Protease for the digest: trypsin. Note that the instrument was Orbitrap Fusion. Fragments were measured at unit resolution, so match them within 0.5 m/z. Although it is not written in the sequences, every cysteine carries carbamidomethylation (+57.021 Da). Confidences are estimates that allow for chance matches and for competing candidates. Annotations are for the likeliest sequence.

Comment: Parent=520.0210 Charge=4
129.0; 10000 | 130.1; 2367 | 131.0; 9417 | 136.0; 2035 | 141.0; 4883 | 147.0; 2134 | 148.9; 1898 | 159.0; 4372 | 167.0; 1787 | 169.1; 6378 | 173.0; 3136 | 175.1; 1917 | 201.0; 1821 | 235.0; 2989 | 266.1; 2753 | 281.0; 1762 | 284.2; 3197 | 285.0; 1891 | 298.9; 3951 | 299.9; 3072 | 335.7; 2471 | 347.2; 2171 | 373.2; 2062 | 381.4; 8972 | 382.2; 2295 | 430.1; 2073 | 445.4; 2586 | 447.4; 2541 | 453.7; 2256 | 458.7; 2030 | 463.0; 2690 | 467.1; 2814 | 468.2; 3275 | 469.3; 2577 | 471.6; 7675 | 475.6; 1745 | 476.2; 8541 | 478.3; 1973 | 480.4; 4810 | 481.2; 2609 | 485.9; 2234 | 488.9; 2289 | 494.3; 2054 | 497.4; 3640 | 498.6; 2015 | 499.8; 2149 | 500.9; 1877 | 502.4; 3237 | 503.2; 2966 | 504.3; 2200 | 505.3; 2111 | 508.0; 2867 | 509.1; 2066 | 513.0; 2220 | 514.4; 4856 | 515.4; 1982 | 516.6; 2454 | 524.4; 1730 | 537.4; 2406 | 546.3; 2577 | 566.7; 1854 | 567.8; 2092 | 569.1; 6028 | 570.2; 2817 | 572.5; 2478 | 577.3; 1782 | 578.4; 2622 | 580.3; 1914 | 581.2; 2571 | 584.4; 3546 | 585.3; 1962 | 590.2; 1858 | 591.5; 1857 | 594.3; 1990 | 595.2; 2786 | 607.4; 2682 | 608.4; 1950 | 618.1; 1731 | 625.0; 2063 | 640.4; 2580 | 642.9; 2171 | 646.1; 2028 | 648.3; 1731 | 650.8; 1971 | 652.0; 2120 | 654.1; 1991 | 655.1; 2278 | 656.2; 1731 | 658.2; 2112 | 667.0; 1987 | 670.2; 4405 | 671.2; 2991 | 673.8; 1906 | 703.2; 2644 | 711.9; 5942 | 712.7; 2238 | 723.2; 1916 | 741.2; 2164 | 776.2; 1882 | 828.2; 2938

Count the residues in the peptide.
The peptide has 21 residues.

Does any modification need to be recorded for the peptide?
No, none to report.

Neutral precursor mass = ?
By the relation M = (m/z − 1.00728) × 4, M is 2076.055 Da.

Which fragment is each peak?
y1-H2O = 129.0; a2 = 131.0; b2-H2O = 141.0; y1 = 147.0; b2 = 159.0; y2 = 284.2; y3 = 381.4; y3 M+1 = 382.2; y4 = 468.2; y5 = 569.1; y5 M+1 = 570.2; y17(3+) = 584.4; y6 = 670.2; y14(2+) = 711.9; y7 = 741.2; y8 = 828.2

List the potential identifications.
1) SAPATVKPPANQSSATTSPHK (confidence 99%)

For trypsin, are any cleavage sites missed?
None.

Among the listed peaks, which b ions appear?
b2.

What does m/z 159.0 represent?
That peak, m/z 159.0, is b2: the first 2 residues (SA), charge 1+.